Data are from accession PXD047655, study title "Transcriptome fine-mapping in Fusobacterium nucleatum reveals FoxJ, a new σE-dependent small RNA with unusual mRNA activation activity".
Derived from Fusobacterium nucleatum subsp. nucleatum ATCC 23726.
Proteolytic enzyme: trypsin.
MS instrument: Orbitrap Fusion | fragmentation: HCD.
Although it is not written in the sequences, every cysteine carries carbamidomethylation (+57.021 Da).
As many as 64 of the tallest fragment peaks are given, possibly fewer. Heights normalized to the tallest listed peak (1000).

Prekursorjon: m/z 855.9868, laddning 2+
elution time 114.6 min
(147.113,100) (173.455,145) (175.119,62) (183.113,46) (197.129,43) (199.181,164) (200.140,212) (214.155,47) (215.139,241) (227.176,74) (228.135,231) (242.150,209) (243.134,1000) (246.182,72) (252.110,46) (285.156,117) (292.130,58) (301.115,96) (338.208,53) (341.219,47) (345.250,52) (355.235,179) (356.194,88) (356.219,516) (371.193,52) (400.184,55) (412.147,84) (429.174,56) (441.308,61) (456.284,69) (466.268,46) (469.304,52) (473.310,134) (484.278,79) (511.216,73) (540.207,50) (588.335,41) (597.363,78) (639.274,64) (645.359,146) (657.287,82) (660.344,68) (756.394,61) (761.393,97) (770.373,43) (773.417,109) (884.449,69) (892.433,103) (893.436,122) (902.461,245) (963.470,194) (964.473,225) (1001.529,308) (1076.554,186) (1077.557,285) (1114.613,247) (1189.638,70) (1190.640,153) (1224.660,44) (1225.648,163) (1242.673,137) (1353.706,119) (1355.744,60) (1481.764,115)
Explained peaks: 147.113 (y1), 246.182 (y2), 345.250 (y3), 473.310 (y4), 588.335 (y5), 645.359 (y6), 773.417 (y7), 902.461 (y8), 1001.529 (y9), 1114.613 (y10), 1242.673 (y11), 243.134 (b2), 356.219 (b3), 469.304 (b4), 597.363 (b5), 456.284 (y4-NH3), 756.394 (y7-NH3), 884.449 (y8-H2O), 1224.660 (y11-H2O), 1225.648 (y11-NH3), 338.208 (b3-H2O), 215.139 (a2), 441.308 (a4), 199.181 (int(LI-CO)), 214.155 (int(IQ-CO)), 227.176 (int(LI)), 242.150 (int(IQ)), 301.115 (int(QGD)), 341.219 (int(QLV)), 355.235 (int(LIQ)), 400.184 (int(GDQV)), 429.174 (int(QGDQ)), 484.278 (int(ELIQ))
First choice: LELIQLVEQGDQVVK 0.99
Calculated monoisotopic mass: 1709.9564 Da
Explained intensity: 60%
Cleavages seen: 13 of 14
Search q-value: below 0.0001
Source protein: Autotransporter beta-domain protein (HMPREF0397_1159, D5RD74)
Location: 48-62
Organism: Fusobacterium nucleatum
Order not shown by the fragments: L1-E2
Likely interfering peptide: NIGAYIIAMTGNINSR, 2+, precursor 854.45. Ions: 175.119 (y1), 228.135 (b2), 285.156 (b3), 356.194 (b4), 660.344 (y6), 761.393 (y7), 892.433 (y8), 963.470 (y9), 1076.554 (y10), 1189.638 (y11)